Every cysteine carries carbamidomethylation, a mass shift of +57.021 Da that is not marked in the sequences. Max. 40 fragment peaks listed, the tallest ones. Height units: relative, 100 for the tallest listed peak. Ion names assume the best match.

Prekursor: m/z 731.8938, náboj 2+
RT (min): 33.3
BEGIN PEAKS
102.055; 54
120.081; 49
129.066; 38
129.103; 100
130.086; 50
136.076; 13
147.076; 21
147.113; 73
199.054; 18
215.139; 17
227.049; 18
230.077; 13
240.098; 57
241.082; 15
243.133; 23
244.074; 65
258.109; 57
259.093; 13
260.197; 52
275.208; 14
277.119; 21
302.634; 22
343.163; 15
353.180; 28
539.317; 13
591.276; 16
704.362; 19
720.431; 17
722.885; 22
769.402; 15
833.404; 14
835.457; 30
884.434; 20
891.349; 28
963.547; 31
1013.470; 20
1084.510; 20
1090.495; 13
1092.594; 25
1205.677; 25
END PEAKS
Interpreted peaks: y1+ +K = 147.113; y2+ +L = 260.197; y6+ = 720.431; y7+ +D = 835.457; y8+ +K = 963.547; y9+ +E = 1092.594; y10+ +L = 1205.677; b2+ +EQ = 258.109; y1-H2O+ = 129.103; y1-NH3+ = 130.086; b2-H2O+ = 240.098; b2-NH3+ = 241.082; b3-H2O+ = 353.180; a1+ = 102.055; p-H2O++ = 722.885; internal LE-CO = 215.139; internal LE = 243.133; internal FE = 277.119; imm(F) = 120.081
Possible sequences: {"EQLEKDAFEILK": "99%"}
Modified residues: none | Monoisotopic mass: 1461.7715 Da | Bond coverage: 7 of 11 | Source protein: Acetyl coenzyme A hydrolase transferase (EmuJ_001087900, A0A068YM40) | Location: 453-464 | Organism: Echinococcus multilocularis | Measured neutral mass: 1461.773 Da

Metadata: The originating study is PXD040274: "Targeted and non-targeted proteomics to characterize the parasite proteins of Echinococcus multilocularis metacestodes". The sample derives from Echinococcus multilocularis. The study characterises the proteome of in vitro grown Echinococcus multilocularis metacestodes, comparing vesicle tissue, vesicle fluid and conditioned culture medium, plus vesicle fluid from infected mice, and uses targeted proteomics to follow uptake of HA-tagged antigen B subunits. Cleavage enzyme: trypsin. Precursor fragmentation: HCD.